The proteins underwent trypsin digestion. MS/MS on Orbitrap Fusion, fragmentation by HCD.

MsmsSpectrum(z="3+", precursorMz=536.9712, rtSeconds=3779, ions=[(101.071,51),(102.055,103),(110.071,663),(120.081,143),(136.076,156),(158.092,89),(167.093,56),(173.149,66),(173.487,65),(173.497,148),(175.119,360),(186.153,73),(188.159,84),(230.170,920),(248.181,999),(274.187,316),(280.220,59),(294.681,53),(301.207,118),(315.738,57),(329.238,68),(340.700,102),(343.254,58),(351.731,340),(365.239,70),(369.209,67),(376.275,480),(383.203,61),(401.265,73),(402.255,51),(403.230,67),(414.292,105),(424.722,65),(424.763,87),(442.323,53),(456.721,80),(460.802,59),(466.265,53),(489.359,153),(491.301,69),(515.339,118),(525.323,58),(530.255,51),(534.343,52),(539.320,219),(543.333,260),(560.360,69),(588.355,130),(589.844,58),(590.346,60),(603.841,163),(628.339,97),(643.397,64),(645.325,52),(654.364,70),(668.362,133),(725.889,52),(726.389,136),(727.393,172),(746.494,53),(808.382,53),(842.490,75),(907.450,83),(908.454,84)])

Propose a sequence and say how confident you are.
[TMT6plex]-K[TMT6plex]DVFEEEVR
Assignment confidence: 0.99

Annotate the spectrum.
230.170 (tag ion); 175.119 (y1); 351.731 (b2^2); 274.187 (y2); 539.320 (b5^2); 603.841 (b6^2); 120.081 (imm(F)); 668.362 (b7^2); 102.055 (imm(E)); 158.092 (y1-NH3); 908.454 (y7 13C); 907.450 (y7); 401.265 (b3^2); 403.230 (y3); 808.382 (y6)